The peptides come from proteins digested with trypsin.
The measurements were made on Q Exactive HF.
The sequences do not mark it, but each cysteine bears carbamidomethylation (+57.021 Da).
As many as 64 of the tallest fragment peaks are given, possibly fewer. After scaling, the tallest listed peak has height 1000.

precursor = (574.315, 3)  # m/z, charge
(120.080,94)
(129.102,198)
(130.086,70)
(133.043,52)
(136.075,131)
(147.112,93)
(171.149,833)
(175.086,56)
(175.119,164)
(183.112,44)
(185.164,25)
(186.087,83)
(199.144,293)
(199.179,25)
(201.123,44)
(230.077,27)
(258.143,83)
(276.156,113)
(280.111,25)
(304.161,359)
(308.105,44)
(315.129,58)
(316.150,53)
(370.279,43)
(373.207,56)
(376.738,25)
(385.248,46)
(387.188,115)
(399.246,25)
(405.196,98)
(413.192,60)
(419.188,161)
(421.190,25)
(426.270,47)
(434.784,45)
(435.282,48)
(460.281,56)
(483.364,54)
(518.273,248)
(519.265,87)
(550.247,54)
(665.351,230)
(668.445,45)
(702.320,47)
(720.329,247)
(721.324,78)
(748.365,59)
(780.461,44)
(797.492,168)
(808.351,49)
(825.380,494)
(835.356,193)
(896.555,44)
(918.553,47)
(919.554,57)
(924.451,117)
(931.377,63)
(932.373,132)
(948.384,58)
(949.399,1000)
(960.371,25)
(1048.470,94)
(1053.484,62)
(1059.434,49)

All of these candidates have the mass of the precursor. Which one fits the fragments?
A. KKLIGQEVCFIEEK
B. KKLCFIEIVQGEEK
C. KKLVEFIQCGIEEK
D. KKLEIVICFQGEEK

A, namely KKLIGQEVCFIEEK.

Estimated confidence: firm
Labelled peaks:
- 120.080: imm. F
- 129.102: b2^2
- 130.086: y1-NH3
- 133.043: imm. C(cam)
- 147.112: y1
- 258.143: y2-H2O
- 276.156: y2
- 315.129: internal GQE
- 370.279: b3
- 387.188: y3-H2O
- 399.246: b7^2
- 405.196: y3
- 413.192: y6^2
- 421.190: internal CFI
- 483.364: b4
- 518.273: y4
- 665.351: y5
- 668.445: b6
- 780.461: b7-NH3
- 797.492: b7
- 808.351: y6-NH3
- 825.380: y6
- 896.555: b8
- 924.451: y7
- 1053.484: y8